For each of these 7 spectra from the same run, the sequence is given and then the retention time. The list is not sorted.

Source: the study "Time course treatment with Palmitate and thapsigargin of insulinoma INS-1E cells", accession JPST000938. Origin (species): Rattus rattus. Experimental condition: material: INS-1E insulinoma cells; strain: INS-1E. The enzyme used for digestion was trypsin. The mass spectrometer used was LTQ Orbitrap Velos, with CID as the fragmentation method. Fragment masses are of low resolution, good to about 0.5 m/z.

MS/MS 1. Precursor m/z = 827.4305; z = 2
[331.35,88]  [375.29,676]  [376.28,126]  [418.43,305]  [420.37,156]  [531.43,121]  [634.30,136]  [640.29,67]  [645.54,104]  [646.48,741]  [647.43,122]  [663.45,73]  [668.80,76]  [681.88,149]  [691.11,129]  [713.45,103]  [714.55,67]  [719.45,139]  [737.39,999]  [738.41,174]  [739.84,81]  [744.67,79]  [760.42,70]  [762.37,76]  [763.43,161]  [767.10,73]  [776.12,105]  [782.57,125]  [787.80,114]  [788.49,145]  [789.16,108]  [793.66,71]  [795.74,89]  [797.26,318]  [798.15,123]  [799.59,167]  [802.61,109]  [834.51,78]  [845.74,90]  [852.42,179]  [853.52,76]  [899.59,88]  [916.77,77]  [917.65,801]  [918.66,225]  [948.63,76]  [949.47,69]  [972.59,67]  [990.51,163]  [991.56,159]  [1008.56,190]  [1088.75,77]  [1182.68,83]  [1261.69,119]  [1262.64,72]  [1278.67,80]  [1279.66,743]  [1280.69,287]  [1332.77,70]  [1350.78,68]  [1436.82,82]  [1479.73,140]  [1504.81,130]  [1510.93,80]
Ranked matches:
#1 (+304.21)-LLDRDSC(+57.02)DTVR, 99%
Fragment matches: [(375.29, "y3"), (376.28, "y3 M+1"), (418.43, "b1"), (531.43, "b2"), (646.48, "b3"), (647.43, "b3 M+1"), (691.11, "b9 2+"), (719.45, "y6-H2O"), (737.39, "y6"), (738.41, "y6 M+1"), (802.61, "b4"), (834.51, "y7-H2O"), (852.42, "y7"), (853.52, "y7 M+1"), (899.59, "b5-H2O"), (917.65, "b5"), (918.66, "b5 M+1"), (990.51, "y8-H2O"), (1008.56, "y8"), (1261.69, "b8-H2O"), (1279.66, "b8"), (1280.69, "b8 M+1"), (1479.73, "b10")]
Recorded at 36.8 min

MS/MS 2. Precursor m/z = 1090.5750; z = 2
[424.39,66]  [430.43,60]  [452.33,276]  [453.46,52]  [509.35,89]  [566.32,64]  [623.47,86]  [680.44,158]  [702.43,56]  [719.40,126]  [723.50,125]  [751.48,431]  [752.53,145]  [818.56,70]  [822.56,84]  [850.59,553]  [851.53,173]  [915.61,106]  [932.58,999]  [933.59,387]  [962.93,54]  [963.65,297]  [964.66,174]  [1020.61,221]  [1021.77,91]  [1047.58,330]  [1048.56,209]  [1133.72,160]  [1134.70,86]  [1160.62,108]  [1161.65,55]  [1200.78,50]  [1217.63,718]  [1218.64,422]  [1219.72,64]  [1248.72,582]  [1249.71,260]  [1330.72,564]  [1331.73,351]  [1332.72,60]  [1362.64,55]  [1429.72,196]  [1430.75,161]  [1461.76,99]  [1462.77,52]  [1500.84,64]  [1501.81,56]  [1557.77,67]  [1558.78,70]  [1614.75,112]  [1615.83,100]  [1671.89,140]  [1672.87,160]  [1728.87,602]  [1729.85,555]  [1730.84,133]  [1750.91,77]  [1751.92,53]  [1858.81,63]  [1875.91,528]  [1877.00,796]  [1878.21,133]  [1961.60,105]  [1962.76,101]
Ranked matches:
#1 (+304.21)-FGGGGAVLGIDNVC(+57.02)ELAAR, 99%
Fragment matches: [(424.39, "a1"), (430.43, "y4"), (452.33, "b1"), (453.46, "b1 M+1"), (509.35, "b2"), (566.32, "b3"), (623.47, "b4"), (680.44, "b5"), (702.43, "y6-NH3"), (719.40, "y6"), (723.50, "a6"), (751.48, "b6"), (752.53, "b6 M+1"), (818.56, "y7"), (822.56, "a7"), (850.59, "b7"), (851.53, "b7 M+1"), (932.58, "y8"), (933.59, "y8 M+1"), (963.65, "b8"), (964.66, "b8 M+1"), (1020.61, "b9"), (1021.77, "b9 M+1"), (1047.58, "y9"), (1048.56, "y9 M+1"), (1133.72, "b10"), (1134.70, "b10 M+1"), (1160.62, "y10"), (1161.65, "y10 M+1"), (1217.63, "y11"), (1218.64, "y11 M+1"), (1248.72, "b11"), (1249.71, "b11 M+1"), (1330.72, "y12"), (1331.73, "y12 M+1"), (1362.64, "b12"), (1429.72, "y13"), (1430.75, "y13 M+1"), (1461.76, "b13"), (1462.77, "b13 M+1"), (1500.84, "y14"), (1501.81, "y14 M+1"), (1557.77, "y15"), (1558.78, "y15 M+1"), (1614.75, "y16"), (1615.83, "y16 M+1"), (1671.89, "y17"), (1672.87, "y17 M+1"), (1728.87, "y18"), (1729.85, "y18 M+1"), (1750.91, "b15"), (1751.92, "b15 M+1")]
Recorded at 74.7 min

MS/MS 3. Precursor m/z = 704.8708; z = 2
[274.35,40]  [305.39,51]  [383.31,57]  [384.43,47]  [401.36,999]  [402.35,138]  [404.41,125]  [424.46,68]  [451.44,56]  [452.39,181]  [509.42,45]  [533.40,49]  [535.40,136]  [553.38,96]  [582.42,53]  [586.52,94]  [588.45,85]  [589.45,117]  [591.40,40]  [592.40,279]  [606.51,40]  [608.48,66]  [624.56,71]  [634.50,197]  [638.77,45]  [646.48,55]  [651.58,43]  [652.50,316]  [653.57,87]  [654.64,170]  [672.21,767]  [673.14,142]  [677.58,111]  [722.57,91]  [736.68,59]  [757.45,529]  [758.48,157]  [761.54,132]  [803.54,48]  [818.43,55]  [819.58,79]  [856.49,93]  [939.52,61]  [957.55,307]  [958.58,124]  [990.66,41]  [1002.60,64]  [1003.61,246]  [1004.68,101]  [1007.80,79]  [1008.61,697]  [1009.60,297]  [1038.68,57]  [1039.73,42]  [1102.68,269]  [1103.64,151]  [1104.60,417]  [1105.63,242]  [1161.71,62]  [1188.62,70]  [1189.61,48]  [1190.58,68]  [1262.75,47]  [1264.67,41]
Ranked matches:
#1 (+304.21)-FTVPGSDPER, 99%
Fragment matches: [(383.31, "y3-H2O"), (401.36, "y3"), (402.35, "y3 M+1"), (424.46, "a1"), (452.39, "b1"), (535.40, "b2-H2O"), (553.38, "b2"), (624.56, "a3"), (634.50, "b3-H2O"), (652.50, "b3"), (653.57, "b3 M+1"), (757.45, "y7"), (758.48, "y7 M+1"), (856.49, "y8"), (939.52, "y9-H2O"), (957.55, "y9"), (958.58, "y9 M+1"), (990.66, "b7-H2O"), (1008.61, "b7"), (1009.60, "b7 M+1")]
Recorded at 47.1 min

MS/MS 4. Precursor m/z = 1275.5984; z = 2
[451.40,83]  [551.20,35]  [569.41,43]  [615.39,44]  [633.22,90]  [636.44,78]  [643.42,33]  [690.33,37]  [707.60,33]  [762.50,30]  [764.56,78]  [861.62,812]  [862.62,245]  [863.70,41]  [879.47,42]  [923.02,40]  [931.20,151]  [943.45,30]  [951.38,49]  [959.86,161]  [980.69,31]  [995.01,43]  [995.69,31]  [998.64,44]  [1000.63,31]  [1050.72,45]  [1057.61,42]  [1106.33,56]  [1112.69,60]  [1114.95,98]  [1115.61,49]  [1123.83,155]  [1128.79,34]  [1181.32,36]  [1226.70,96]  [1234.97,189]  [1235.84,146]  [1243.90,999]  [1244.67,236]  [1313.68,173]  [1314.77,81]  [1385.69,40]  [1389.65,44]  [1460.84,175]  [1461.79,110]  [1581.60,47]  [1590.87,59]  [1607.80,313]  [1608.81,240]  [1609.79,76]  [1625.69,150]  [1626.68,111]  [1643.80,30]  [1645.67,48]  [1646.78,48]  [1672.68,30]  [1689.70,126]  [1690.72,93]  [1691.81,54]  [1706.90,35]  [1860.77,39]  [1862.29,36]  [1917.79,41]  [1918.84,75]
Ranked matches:
#1 (+42.01)-M(+15.99)DEQAGPGVFFSNNHPGAGGAK(+304.21), 99%
Fragment matches: [(451.40, "y1"), (615.39, "b5-H2O"), (633.22, "b5"), (636.44, "y4"), (690.33, "b6"), (707.60, "y5"), (764.56, "y6"), (861.62, "y7"), (862.62, "y7 M+1"), (931.20, "y16 2+"), (943.45, "b9"), (959.86, "y17 2+"), (980.69, "y8-H2O"), (995.01, "y18 2+"), (998.64, "y8"), (1112.69, "y9"), (1123.83, "y20 2+"), (1181.32, "y21 2+"), (1226.70, "y10"), (1313.68, "y11"), (1314.77, "y11 M+1"), (1460.84, "y12"), (1461.79, "y12 M+1"), (1590.87, "y13-NH3"), (1607.80, "y13"), (1608.81, "y13 M+1"), (1672.68, "b15-NH3"), (1689.70, "b15"), (1690.72, "b15 M+1"), (1706.90, "y14")]
Recorded at 59.4 min

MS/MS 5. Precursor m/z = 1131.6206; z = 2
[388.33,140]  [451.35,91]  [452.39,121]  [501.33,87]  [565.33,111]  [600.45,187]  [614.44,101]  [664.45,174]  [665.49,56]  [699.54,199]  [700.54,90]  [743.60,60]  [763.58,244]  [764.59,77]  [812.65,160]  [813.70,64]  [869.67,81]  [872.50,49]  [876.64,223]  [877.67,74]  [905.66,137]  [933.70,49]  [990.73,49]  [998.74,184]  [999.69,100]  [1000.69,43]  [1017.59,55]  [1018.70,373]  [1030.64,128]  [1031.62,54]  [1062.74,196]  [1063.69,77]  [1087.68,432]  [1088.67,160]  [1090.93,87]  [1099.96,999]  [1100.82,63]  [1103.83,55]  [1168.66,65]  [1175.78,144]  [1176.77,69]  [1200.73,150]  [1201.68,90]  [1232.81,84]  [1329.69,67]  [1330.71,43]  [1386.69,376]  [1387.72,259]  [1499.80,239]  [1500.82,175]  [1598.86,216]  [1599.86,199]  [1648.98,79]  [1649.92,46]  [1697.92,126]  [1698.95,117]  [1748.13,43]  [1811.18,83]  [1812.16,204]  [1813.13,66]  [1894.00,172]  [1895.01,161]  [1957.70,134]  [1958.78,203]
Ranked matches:
#1 (+304.21)-M(+15.99)IVVLGEIGGTEEYK(+304.21), 90%
Fragment matches: [(451.35, "y1"), (452.39, "b1"), (565.33, "b2"), (614.44, "y2"), (664.45, "b3"), (743.60, "y3"), (763.58, "b4"), (764.59, "b4 M+1"), (872.50, "y4"), (876.64, "b5"), (877.67, "b5 M+1"), (905.66, "a6"), (933.70, "b6"), (1030.64, "y6"), (1031.62, "y6 M+1"), (1062.74, "b7"), (1063.69, "b7 M+1"), (1087.68, "y7"), (1088.67, "y7 M+1"), (1175.78, "b8"), (1176.77, "b8 M+1"), (1200.73, "y8"), (1201.68, "y8 M+1"), (1232.81, "b9"), (1329.69, "y9"), (1330.71, "y9 M+1"), (1386.69, "y10"), (1387.72, "y10 M+1"), (1499.80, "y11"), (1500.82, "y11 M+1"), (1598.86, "y12"), (1599.86, "y12 M+1"), (1648.98, "b13"), (1649.92, "b13 M+1"), (1697.92, "y13"), (1698.95, "y13 M+1"), (1811.18, "y14"), (1812.16, "b14"), (1813.13, "b14 M+1")]
Recorded at 70.3 min

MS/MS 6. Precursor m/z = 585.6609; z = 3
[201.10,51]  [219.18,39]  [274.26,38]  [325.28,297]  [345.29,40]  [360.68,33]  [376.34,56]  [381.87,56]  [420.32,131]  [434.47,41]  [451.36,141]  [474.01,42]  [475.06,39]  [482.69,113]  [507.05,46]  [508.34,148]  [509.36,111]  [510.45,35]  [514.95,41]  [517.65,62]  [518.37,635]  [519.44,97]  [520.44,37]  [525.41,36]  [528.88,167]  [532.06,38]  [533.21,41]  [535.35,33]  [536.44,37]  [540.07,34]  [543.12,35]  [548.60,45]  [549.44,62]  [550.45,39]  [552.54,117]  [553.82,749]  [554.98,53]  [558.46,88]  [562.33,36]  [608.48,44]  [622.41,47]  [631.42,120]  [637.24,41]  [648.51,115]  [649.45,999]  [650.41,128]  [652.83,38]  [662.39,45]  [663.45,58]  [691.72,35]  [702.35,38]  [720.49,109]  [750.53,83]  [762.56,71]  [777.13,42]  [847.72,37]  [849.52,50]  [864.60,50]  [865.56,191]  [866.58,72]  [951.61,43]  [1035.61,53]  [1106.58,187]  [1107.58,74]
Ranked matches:
#1 (+304.21)-ASAEVSDAAPTK(+304.21), 99%
Fragment matches: [(325.28, "y3 2+"), (376.34, "b1"), (451.36, "y1"), (482.69, "b7 2+"), (518.37, "b8 2+"), (535.35, "y2-NH3"), (552.54, "y2"), (553.82, "b9 2+"), (631.42, "y3-H2O"), (649.45, "y3"), (650.41, "y3 M+1"), (652.83, "b11 2+"), (663.45, "b4"), (720.49, "y4"), (762.56, "b5"), (849.52, "b6"), (1035.61, "b8"), (1106.58, "b9"), (1107.58, "b9 M+1")]
Recorded at 25.4 min

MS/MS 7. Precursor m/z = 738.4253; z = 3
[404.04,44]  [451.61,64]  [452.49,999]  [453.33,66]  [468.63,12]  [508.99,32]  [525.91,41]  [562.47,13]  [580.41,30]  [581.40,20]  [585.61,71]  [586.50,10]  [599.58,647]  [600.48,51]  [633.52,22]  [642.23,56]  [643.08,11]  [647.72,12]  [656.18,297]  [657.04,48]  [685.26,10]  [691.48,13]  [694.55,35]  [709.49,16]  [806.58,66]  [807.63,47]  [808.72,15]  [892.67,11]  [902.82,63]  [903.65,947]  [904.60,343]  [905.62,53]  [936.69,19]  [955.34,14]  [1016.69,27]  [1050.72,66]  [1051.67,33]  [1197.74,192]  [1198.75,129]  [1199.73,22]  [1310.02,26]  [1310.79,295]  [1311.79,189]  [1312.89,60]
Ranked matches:
#1 (+304.21)-YLIIENFIPPEEK(+304.21), 99%
Fragment matches: [(404.04, "y4 2+"), (452.49, "y5 2+"), (508.99, "y6 2+"), (525.91, "b6 2+"), (580.41, "y2"), (599.58, "b7 2+"), (656.18, "b8 2+"), (694.55, "b3"), (709.49, "y3"), (806.58, "y4"), (807.63, "b4"), (808.72, "b4 M+1"), (903.65, "y5"), (904.60, "y5 M+1"), (936.69, "b5"), (1016.69, "y6"), (1050.72, "b6"), (1051.67, "b6 M+1"), (1197.74, "b7"), (1198.75, "b7 M+1"), (1310.79, "b8"), (1311.79, "b8 M+1")]
Recorded at 84.2 min